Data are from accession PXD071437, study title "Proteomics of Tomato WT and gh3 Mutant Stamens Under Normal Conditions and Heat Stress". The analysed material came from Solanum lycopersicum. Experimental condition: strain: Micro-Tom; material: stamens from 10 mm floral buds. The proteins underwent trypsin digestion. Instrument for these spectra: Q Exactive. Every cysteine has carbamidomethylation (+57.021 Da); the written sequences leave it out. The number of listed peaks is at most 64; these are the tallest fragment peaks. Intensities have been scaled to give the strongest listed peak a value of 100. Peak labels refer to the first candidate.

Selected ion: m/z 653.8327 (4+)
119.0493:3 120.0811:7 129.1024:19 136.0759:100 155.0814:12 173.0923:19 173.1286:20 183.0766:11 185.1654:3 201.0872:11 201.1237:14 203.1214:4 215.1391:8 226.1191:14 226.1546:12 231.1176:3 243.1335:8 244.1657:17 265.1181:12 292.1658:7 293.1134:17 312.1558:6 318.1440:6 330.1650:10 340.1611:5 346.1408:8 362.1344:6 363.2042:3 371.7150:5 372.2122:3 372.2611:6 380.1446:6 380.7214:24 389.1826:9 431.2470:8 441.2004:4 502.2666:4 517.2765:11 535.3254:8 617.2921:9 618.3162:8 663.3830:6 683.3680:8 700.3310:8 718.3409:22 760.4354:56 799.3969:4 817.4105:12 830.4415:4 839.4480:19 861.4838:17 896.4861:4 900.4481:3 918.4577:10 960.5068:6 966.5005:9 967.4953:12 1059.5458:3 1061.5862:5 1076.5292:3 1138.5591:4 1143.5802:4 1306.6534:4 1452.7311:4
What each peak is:
- 244.1657: y2+
- 372.2611: y3+
- 535.3254: y4+
- 663.3830: y5+
- 760.4354: y6+
- 380.7214: y6++
- 861.4838: y7+
- 431.2470: y7++
- 1452.7311: y12+
- 839.4480: y14++
- 960.5068: y16++
- 201.0872: b2+
- 129.1024: y1-H2O+
- 226.1546: y2-H2O+
- 372.2122: y6-NH3++
- 830.4415: y14-H2O++
- 183.0766: b2-H2O+
- 346.1408: b3-H2O+
- 173.0923: a2+
- 1306.6534: parent++
- 173.1286: int(SI-CO)
- 201.1237: int(SI)
- 215.1391: int(IE-CO)
- 226.1191: int(PQ)
- 243.1335: int(IE)
- 265.1181: int(YE-CO)
- 292.1658: int(YK)
- 293.1134: int(YE)
- 312.1558: int(ESI-H2O)
- 330.1650: int(ESI)
- 362.1344: int(YES-H2O)
- 380.1446: int(YES)
- 389.1826: int(PQY)
- 502.2666: int(PKFE)
- 517.2765: int(PQYK)
- 617.2921: int(PKFED)
- 718.3409: int(PKFEDT)
- 120.0811: imm. F
- 136.0759: imm. Y
Assignment: EAYESIEIPKFEDTVTPQYKPK
Estimated probability: 99%
Other contenders: none in contention
PTMs: none; Molecular formula: C120H182N26O39; Calculated mass: 2611.3058 Da; Precursor error: -1.6 ppm; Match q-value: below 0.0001; Organism: Solanum lycopersicum; Neutral mass: 2611.302 Da; Order not fixed by the main ion series: E1-A2, Y3-I6, E7-I8, P9-K10, F11-V15, P21-K22